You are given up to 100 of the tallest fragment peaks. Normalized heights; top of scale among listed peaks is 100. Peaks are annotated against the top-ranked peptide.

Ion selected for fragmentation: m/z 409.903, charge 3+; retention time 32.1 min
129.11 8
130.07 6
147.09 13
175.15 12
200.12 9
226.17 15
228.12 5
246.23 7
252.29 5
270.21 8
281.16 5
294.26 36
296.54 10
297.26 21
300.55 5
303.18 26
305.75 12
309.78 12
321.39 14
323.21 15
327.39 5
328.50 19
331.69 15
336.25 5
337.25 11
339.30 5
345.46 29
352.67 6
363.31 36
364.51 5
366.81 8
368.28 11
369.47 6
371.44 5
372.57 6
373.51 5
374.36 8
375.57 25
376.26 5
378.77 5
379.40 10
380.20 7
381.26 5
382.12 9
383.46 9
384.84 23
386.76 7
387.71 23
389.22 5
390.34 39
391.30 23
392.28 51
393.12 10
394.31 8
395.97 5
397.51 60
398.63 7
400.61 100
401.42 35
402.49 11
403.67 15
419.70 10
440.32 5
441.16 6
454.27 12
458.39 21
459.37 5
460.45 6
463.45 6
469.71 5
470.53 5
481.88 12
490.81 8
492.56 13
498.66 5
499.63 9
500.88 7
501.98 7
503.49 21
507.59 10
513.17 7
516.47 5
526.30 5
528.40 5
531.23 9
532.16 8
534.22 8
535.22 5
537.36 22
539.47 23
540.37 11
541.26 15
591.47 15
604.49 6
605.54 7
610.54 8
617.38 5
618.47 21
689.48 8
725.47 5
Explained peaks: y1+ +K 147.09, y2+ +V 246.23, y3+ +G 303.18, y4+ +S 390.34, y5+ +L 503.49, y6+ +D 618.47, y6++ 309.78, y7+ +A 689.48, y7++ 345.46, b2+ +KP 226.17, b3+ +L 339.30, b5+ +AE 539.47, b6+ +A 610.54, b6++ 305.75, b7+ +D 725.47, b7++ 363.31, b4-H2O+ 392.28, b4-H2O+ isotope 393.12, b5+ isotope 540.37
Ranked matches:
1. KPLAEADLSGVK - 99%
Chemical formula: C54H94N14O18
Matched intensity: 27%
Bond coverage: 9 of 11
Neutral mass: 1226.687 Da
Order not fixed by the main ion series: K1-P2, A4-E5

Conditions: The sample was sourced from Magallana gigas. Digestion: trypsin. Precursor fragmentation: CID. The fragment scans are low resolution (about ±0.5 m/z).